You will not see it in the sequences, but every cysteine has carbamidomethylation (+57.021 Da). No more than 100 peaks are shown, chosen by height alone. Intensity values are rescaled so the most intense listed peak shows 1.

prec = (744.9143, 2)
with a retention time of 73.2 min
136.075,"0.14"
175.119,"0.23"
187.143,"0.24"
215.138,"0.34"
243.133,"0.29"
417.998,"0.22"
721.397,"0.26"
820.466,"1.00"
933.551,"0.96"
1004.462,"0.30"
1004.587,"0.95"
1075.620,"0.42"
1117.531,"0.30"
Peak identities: 175.119 -> y1; 721.397 -> y5; 820.466 -> y6; 933.551 -> y7; 1004.587 -> y8; 1075.620 -> y9; 136.075 -> imm Y
Matches:
1. GLNEAAIVNK[+27.9949]YLR, probability 85%
Modified residues: formylation on K10
Elemental formula: C66H109N19O20
Precursor mass error: +3.0 ppm
Matched intensity: 70%
Bond coverage: 6 of 12
Protein's organism: Mus musculus
Neutral mass: 1487.814 Da

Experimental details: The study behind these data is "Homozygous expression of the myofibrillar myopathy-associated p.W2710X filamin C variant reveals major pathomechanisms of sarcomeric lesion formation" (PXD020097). In terms of species, the sample is from Mus musculus. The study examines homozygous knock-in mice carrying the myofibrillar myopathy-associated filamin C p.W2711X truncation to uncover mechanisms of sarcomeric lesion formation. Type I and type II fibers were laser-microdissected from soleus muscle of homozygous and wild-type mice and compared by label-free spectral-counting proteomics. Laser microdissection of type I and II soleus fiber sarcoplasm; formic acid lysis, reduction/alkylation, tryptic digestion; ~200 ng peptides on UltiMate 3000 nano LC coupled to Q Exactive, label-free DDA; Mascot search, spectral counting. Proteolysis was carried out with trypsin. What were the spectra measured on? Q Exactive.